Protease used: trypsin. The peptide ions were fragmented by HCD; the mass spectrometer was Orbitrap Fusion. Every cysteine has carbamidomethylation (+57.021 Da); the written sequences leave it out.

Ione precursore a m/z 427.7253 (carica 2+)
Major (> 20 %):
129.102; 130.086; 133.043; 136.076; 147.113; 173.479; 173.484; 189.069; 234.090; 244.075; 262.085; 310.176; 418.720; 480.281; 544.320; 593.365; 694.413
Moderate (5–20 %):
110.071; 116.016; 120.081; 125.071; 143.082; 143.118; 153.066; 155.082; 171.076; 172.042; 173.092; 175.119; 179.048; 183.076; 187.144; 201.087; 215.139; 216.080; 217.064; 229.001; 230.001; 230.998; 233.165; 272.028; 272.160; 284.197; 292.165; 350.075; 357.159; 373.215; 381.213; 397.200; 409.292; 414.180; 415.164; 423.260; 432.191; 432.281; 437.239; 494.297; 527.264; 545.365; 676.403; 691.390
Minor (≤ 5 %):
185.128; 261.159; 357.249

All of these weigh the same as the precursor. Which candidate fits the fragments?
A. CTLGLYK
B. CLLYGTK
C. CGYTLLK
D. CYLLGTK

Best fit: A

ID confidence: very high
Identified fragments:
y1-H2O: 129.102
y1-NH3: 130.086
a1: 133.043
Imm-Y: 136.076
y1: 147.113
internal TL-CO: 187.144
internal TL: 215.139
a2: 234.090
b2-H2O: 244.075
b2: 262.085
internal TLG: 272.160
internal LGL: 284.197
y2-H2O: 292.165
y2: 310.176
b3-H2O: 357.159
b4-H2O: 414.180
precursor-H2O++: 418.720
y3: 423.260
b4: 432.191
y4: 480.281
b5-H2O: 527.264
y5: 593.365
y6-H2O: 676.403
y6: 694.413